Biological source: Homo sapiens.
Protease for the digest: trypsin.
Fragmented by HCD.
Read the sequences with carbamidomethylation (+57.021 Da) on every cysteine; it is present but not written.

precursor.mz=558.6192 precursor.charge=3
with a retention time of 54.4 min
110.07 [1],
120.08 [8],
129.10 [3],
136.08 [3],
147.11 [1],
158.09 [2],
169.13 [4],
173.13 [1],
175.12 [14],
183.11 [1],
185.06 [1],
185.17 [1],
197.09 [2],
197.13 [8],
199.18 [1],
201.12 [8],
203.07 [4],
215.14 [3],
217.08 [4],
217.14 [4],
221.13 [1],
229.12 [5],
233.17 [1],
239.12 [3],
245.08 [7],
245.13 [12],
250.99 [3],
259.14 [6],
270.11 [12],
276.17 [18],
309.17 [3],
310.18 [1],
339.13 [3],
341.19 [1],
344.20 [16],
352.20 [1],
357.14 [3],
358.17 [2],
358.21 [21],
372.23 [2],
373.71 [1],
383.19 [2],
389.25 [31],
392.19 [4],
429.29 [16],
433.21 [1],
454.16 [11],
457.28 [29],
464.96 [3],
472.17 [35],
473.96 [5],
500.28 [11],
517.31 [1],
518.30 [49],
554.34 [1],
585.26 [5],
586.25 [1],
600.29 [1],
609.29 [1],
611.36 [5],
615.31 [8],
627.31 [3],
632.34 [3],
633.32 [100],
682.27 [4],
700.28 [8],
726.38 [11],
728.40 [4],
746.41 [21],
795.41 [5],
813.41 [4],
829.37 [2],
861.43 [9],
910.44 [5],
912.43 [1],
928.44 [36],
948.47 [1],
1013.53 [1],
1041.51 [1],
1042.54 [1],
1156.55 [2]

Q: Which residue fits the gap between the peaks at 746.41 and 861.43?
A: The distance between the peaks is 115.02, which fits the residue mass of aspartate (D), 115.03.

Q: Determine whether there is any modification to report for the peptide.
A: Yes, the peptide bears deamidation on Q12.

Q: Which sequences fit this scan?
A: VPFLPGDSDLDQ(+0.98)LTR - high, 98%

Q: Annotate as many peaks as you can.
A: 120.08 (imm(F)), 158.09 (y1-NH3), 169.13 (a2), 175.12 (y1), 185.06 (internal-DS-H2O), 197.13 (b2), 201.12 (internal-DL-CO), 203.07 (internal-DS), 215.14 (internal-LT), 217.08 (internal-DQ(+0.98)-CO), 217.14 (internal-PF-CO), 229.12 (internal-DL), 245.08 (internal-DQ(+0.98)), 245.13 (internal-PF), 259.14 (y2-NH3), 270.11 (internal-PGD), 276.17 (y2), 344.20 (b3), 357.14 (internal-PGDS), 358.21 (internal-PFL), 372.23 (y3-NH3), 373.71 (y6^2), 383.19 (internal-LPGD), 389.25 (y3), 429.29 (a4), 457.28 (b4), 472.17 (internal-PGDSD), 500.28 (y4-H2O), 518.30 (y4), 554.34 (b5), 585.26 (internal-PGDSDL), 600.29 (y11-H2O^2), 609.29 (y11^2), 611.36 (b6), 615.31 (y5-H2O), 627.31 (internal-PFLPGD), 633.32 (y5), 726.38 (b7), 728.40 (y6-H2O), 746.41 (y6), 795.41 (b8-H2O), 861.43 (y7), 910.44 (b9-H2O), 928.44 (b9), 948.47 (y8), 1156.55 (b11)

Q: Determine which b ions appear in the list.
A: b2, b3, b4, b5, b6, b7, b9 and b11.